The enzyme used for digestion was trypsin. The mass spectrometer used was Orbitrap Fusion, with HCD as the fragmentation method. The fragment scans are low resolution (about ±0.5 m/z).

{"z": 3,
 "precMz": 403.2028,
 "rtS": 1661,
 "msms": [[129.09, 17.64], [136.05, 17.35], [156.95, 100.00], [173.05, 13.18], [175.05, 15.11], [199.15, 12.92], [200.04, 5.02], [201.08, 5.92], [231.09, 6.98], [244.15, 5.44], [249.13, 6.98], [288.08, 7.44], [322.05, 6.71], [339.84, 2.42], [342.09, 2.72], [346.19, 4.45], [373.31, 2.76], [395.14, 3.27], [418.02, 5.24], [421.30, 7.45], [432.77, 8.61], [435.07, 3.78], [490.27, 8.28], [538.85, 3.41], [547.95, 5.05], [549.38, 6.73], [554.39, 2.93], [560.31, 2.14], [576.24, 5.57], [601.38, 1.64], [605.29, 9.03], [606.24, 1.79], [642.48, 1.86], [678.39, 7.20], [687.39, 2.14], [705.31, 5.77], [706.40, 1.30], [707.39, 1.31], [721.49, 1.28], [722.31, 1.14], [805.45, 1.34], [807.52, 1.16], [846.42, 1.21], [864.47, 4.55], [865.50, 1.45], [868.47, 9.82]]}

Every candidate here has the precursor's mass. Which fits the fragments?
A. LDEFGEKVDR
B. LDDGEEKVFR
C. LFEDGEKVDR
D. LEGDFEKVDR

The answer is B.

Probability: 99%
Identified fragments: 175.05 [y1+] | 421.30 [y3+] | 549.38 [y4+] | 678.39 [y5+] | 339.84 [y5++] | 807.52 [y6+] | 864.47 [y7+] | 432.77 [y7++] | 490.27 [y8++] | 547.95 [y9++] | 173.05 [b3++] | 156.95 [y1-H2O+] | 538.85 [y9-H2O++] | 868.47 [b8-H2O+] | 865.50 [y7+ isotope]